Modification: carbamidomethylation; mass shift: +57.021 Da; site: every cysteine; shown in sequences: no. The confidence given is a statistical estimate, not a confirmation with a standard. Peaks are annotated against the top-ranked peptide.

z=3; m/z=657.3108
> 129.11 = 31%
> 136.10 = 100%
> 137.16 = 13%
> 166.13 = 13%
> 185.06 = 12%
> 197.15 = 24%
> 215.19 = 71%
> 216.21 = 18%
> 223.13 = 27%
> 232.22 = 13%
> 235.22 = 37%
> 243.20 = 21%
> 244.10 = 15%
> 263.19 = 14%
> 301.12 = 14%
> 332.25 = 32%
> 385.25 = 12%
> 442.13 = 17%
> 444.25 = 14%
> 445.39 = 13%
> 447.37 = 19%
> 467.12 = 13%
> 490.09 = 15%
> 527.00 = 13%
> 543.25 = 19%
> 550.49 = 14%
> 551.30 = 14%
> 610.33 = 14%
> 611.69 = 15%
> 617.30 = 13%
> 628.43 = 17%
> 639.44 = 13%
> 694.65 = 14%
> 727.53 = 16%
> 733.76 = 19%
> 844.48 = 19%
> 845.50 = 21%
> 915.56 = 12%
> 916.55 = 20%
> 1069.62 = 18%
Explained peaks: Imm-Y (136.10); a2 (215.19); y3 (332.25); y1-H2O (129.11); b2 (243.20); y7 (844.48); y4 (447.37); y13^2 (733.76); y5 (610.33); y8 (915.56)
Interpretation: EIYVSYDNAASFYDKGK
Confidence: 0.99
Mods: none | Molecular formula: C90H128N20O30 | Calculated mass: 1968.9105 Da | Explained intensity: 41% | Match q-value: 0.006 | Residues the ladder does not order: E1-I2, Y3-V4, S5-A9, S11-F12, K15-K17

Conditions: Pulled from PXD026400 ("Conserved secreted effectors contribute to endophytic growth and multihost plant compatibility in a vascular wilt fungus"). The sample was sourced from Fusarium oxysporum f. sp. lycopersici 4287. Sample conditions: strain: 4287; extract: secreted proteins, 3 kDa cutoff concentrate, in-gel trypsin digest. Protein digestion was performed with trypsin. Instrument | LTQ Orbitrap Elite. MS2 resolution: low (0.5 m/z tolerance).